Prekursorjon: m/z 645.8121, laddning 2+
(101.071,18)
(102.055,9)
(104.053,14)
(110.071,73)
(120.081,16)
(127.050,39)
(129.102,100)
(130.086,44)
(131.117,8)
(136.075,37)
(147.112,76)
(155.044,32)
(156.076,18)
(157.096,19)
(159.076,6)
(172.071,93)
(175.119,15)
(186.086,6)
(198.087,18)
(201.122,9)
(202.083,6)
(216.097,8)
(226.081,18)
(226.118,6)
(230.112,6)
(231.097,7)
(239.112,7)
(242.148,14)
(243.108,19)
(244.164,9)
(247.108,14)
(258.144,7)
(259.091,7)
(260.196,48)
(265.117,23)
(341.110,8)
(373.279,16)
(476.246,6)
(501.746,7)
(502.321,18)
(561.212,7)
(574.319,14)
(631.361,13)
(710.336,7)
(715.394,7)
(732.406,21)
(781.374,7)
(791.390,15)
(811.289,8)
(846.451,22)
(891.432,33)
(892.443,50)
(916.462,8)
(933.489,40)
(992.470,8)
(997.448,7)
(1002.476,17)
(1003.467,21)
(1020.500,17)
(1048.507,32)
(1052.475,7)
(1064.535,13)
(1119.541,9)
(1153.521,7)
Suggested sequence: GNADSNTEEILK
Confidence: 99%
Lower-ranked matches: none in contention
Intensity explained: 53% | Bonds covered: 10 of 11 | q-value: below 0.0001 | From protein: Uncharacterized protein (MEDL_53266, A0A8S3UFM7) | Order taken from the database: G1-N2
Explained peaks:
102.055  immonium E
129.102  y1-H2O
130.086  y1-NH3
147.112  y1
155.044  b2-NH3
172.071  b2
186.086  internal NA
198.087  internal NT-H2O
202.083  internal SN
216.097  internal NT
226.081  b3-NH3
231.097  internal TE
243.108  b3
259.091  internal EE
260.196  y2
341.110  b4-NH3
373.279  y3
502.321  y4
631.361  y5
732.406  y6
846.451  y7
916.462  y8-NH3
933.489  y8
1048.507  y9
1119.541  y10

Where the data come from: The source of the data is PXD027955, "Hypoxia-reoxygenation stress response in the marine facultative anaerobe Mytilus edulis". Organism: Mytilus edulis. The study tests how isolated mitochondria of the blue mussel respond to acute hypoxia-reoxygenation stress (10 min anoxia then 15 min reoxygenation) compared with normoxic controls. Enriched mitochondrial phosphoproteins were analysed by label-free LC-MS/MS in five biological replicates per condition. The peptides result from digestion with trypsin. Recorded on Q Exactive.